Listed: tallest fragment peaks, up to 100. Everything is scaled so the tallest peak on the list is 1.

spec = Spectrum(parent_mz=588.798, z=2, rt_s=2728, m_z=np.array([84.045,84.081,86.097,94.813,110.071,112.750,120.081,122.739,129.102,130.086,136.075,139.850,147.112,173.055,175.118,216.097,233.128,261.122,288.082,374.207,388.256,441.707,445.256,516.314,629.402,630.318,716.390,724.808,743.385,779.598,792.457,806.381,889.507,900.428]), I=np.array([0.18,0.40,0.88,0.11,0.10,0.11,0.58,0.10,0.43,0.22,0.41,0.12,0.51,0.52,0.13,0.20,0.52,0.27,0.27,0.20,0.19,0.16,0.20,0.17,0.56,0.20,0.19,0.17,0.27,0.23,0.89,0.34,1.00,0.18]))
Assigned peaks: 84.045 imm Q-NH3 | 84.081 imm K-NH3 | 86.097 imm L/I | 129.102 y1-H2O | 130.086 y1-NH3 | 136.075 imm Y | 147.112 y1 | 173.055 b2 | 233.128 PY-CO internal | 261.122 PY internal | 288.082 b3 | 374.207 PYI internal | 388.256 y4 | 445.256 y8++ | 516.314 y5 | 629.402 y6 | 630.318 PYIQGA internal | 792.457 y7 | 889.507 y8
Interpretation: DGDPYIQGALK
Conf.: 0.99
PTMs: none
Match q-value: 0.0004
Neutral mass: 1175.581 Da
Order taken from the database: D1-G2, G8-L10

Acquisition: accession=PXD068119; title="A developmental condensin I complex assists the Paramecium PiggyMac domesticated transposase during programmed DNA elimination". Sample: Paramecium tetraurelia. Digestion was done with trypsin. Instrument of acquisition: timsTOF Pro 2.